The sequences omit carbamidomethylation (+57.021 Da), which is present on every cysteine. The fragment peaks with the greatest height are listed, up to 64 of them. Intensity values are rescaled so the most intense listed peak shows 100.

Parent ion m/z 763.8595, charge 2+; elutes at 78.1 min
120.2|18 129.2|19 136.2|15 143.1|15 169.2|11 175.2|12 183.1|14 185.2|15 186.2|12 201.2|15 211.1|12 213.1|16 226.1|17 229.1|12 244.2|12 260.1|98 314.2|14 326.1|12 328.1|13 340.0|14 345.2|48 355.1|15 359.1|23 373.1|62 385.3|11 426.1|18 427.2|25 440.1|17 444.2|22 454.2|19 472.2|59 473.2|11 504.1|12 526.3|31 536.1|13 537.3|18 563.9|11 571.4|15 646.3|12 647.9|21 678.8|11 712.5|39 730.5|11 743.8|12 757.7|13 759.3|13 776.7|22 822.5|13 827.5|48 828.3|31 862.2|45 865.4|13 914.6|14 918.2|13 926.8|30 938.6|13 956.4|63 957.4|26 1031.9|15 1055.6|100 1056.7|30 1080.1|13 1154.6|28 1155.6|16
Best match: SGDLVVEDADGFFR
Confidence: 99%
PTMs: none
Formula: C67H99N17O24
Calculated monoisotopic mass: 1525.7049 Da
Precursor mass error: -0.3 ppm
Explained intensity: 53%
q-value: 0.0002
Ions assigned: 120.2 immonium F; 175.2 y1; 260.1 b3; 345.2 a4; 373.1 b4; 444.2 a5; 454.2 b5-18; 472.2 b5; 473.2 b5 isotope; 526.3 y4; 571.4 b6; 712.5 y6; 827.5 y7; 828.3 y7 isotope; 956.4 y8; 957.4 y8 isotope; 1055.6 y9; 1056.7 y9 isotope; 1154.6 y10; 1155.6 y10 isotope

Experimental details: The sample was obtained from Methylorubrum extorquens PA1. Experimental condition: strain: PA1; material: bacterial cells. The enzyme used for digestion was trypsin. Setup: Orbitrap Fusion, HCD. Fragment m/z values are accurate only to about 0.5.